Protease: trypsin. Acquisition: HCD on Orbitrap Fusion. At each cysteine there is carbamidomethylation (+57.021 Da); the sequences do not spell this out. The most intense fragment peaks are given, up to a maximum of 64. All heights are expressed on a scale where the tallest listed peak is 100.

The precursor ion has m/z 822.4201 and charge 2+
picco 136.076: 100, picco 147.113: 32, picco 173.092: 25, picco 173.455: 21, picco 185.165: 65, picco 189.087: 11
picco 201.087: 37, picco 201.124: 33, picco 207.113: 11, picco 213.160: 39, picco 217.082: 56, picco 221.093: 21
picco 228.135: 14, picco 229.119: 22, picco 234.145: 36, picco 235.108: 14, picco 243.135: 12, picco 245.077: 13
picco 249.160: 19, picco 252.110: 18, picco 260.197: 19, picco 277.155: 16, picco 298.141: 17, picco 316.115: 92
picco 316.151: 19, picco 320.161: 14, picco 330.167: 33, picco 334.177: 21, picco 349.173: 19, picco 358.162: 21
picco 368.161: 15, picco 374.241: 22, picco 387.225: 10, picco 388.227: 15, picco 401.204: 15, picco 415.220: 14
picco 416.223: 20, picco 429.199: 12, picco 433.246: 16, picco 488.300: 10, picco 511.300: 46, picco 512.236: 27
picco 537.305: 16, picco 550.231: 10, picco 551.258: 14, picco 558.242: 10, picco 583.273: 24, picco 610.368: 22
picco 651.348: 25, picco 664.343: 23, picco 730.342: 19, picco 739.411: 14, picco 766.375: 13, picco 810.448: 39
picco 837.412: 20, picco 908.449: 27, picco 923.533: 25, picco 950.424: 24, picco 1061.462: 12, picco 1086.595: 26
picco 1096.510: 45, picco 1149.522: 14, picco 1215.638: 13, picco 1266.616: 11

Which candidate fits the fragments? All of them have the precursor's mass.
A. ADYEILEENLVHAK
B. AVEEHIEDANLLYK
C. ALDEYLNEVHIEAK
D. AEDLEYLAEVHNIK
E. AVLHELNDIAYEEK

(D)

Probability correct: 0.99
Peaks accounted for: 147.113: y1; 260.197: y2; 374.241: y3; 511.300: y4; 610.368: y5; 739.411: y6; 810.448: y7; 923.533: y8; 1086.595: y9; 1215.638: y10; 201.087: b2; 316.115: b3; 429.199: b4; 558.242: b5; 173.092: a2; 401.204: a4; 358.162: int(EDL); 136.076: immonium Y
Apparently also in the isolation window: IVYGIGMAADNGGYIK (2+), giving 213.160: b2; 433.246: b4; 537.305: y5; 651.348: y6; 766.375: y7; 837.412: y8; 908.449: y9; 1096.510: y11; 1266.616: y13